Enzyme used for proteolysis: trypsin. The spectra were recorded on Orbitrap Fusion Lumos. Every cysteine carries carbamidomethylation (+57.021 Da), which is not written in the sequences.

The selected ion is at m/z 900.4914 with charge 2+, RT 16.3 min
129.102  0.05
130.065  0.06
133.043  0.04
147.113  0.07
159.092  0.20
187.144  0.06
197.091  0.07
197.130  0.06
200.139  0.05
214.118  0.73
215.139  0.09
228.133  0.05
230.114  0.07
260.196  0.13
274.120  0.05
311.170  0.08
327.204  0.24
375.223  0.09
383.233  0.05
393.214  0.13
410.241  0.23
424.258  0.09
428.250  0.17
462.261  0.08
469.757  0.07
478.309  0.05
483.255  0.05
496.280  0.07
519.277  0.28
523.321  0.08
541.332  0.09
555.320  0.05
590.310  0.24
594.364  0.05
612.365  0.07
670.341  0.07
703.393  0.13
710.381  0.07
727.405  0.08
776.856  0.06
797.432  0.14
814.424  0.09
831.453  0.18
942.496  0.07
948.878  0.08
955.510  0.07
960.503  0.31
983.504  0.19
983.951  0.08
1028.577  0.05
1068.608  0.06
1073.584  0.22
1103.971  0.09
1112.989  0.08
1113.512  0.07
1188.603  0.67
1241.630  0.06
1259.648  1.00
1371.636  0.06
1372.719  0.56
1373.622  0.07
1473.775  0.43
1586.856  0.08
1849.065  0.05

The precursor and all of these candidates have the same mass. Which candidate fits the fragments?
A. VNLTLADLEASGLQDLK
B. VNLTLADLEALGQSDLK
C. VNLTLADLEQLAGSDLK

C

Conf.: 99%
Peaks accounted for:
147.113 y1
260.196 y2
375.223 y3
462.261 y4
519.277 y5
590.310 y6
703.393 y7
831.453 y8
960.503 y9
1073.584 y10
1188.603 y11
1259.648 y12
1372.719 y13
1473.775 y14
1586.856 y15
214.118 b2
327.204 b3
428.250 b4
541.332 b5
612.365 b6
727.405 b7
129.102 y1-H2O
814.424 y8-NH3
942.496 y9-H2O
1241.630 y12-H2O
197.091 b2-NH3
410.241 b4-H2O
523.321 b5-H2O
594.364 b6-H2O
710.381 b7-NH3
187.144 internal-LT-CO
197.130 internal-LT-H2O
200.139 internal-NL-CO
215.139 internal-LT
228.133 internal-NL